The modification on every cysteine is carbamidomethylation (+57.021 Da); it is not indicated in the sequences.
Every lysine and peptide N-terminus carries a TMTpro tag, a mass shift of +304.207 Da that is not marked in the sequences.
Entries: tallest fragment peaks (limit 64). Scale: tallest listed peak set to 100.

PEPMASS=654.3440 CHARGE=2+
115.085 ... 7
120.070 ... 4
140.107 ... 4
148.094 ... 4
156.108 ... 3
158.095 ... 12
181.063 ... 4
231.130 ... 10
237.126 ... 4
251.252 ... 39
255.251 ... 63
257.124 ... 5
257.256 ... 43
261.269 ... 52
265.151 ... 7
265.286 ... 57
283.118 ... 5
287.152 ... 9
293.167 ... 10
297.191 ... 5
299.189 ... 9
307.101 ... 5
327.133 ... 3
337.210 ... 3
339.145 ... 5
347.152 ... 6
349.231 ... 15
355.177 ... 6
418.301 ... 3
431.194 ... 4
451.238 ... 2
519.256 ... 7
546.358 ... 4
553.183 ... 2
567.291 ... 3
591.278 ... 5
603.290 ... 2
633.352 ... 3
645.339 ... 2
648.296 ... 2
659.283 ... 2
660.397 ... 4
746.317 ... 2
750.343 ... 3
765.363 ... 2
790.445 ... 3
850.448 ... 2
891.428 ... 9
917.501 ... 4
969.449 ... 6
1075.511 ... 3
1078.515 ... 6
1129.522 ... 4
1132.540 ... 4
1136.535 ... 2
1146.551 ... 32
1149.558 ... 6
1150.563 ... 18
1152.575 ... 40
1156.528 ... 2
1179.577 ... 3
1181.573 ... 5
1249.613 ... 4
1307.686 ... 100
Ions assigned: 519.256 -> y4, 648.296 -> y5 +E, 418.301 -> b1 +L, 546.358 -> b2 +Q, 660.397 -> b3 +N, 917.501 -> b5 +EQ, 158.095 -> y1-NH3, 645.339 -> p-H2O++, 1307.686 -> p
Sequence: LQNEQSER (90%)
Precursor mass error: -5.1 ppm
Intensity explained: 20%
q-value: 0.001
Precursor neutral mass: 1306.673 Da

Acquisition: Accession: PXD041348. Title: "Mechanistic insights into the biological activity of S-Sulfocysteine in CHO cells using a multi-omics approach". Biological source: Cricetulus griseus. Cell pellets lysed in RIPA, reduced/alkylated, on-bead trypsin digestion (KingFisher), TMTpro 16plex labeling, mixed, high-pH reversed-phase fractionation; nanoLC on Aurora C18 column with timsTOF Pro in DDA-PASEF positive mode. Experimental condition: run type: fraction series; strain: CHO-K1 GS; material: cells; extract: tryptic peptides, high pH reversed-phase fraction; fraction: fraction 1. The protease here was trypsin. MS used: timsTOF Pro.